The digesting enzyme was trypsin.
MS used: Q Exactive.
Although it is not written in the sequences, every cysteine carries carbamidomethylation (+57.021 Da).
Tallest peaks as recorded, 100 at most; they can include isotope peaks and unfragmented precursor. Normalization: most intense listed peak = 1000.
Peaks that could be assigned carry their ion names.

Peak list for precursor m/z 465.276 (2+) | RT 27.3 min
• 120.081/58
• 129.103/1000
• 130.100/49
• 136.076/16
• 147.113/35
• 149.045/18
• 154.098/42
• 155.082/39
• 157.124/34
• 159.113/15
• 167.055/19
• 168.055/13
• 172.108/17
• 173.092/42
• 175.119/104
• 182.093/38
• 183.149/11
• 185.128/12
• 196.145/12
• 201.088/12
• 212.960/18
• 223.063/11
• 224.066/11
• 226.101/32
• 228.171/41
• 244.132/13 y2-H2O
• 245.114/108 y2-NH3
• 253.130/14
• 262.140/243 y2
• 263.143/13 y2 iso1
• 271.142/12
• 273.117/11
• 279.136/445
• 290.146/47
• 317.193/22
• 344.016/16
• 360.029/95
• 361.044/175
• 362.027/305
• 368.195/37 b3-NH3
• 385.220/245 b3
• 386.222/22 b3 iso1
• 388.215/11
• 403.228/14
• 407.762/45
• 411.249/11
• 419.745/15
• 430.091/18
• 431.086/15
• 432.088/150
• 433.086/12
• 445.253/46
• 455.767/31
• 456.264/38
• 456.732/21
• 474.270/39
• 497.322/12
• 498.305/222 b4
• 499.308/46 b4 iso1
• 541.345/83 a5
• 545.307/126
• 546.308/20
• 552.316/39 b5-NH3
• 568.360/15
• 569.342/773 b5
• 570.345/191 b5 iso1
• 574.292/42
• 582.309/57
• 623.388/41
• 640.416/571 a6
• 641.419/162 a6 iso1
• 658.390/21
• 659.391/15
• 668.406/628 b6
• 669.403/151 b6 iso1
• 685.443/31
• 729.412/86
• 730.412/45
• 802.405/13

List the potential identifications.
#1 RIDIAVKD (probable, 85%)

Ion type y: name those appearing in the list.
y2.

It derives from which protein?
Heat shock protein, Hsp20 family (BruAb1_0159, Q57FL3), residues 133 to 140.